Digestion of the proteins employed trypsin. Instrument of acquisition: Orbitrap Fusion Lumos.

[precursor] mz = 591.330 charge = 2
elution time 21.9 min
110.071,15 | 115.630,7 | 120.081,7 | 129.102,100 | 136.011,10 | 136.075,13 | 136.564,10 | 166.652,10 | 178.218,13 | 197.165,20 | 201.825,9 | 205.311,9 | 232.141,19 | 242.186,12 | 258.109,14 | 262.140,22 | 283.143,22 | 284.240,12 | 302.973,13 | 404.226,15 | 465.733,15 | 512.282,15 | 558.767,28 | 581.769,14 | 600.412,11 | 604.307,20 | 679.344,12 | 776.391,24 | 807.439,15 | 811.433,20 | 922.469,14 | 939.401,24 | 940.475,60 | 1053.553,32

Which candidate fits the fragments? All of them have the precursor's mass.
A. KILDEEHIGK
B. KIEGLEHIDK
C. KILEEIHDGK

Candidate B: KIEGLEHIDK.

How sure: 99%
Identified fragments: y1-H2O = 129.10, y8 = 940.48, y9 = 1053.55, y2 = 262.14, y7 = 811.43, imm(H) = 110.07, b7 = 807.44, y4 = 512.28, b7++ = 404.23, y8-H2O = 922.47, b2 = 242.19